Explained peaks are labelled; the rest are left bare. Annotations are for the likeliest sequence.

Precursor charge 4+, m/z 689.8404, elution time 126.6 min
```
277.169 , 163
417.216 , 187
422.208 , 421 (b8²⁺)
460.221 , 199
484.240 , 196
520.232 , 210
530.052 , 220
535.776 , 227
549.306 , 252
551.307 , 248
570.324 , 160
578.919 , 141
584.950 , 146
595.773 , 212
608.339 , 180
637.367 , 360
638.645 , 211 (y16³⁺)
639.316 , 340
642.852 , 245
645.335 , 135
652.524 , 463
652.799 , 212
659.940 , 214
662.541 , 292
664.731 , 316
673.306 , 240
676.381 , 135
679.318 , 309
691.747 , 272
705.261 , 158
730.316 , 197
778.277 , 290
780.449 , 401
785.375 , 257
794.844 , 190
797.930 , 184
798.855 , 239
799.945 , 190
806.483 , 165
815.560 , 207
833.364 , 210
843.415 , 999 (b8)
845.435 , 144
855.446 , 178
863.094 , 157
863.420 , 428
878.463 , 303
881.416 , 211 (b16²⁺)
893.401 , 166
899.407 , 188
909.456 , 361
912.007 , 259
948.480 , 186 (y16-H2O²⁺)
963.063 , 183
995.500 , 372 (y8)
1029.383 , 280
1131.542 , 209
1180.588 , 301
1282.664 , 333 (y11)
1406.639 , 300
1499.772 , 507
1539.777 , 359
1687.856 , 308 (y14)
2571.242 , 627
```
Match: GINDSKDLPEEYLSSIYEEIEGKK - 60%
Neutral mass: 2755.332 Da

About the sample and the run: Origin (species): Homo sapiens. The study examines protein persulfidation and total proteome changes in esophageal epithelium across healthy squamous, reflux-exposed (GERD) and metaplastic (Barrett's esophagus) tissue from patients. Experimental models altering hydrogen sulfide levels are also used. Sample conditions: material: esophageal biopsy. Peptides were produced with trypsin as the protease. The experiment used timsTOF Pro 2 as its mass spectrometer.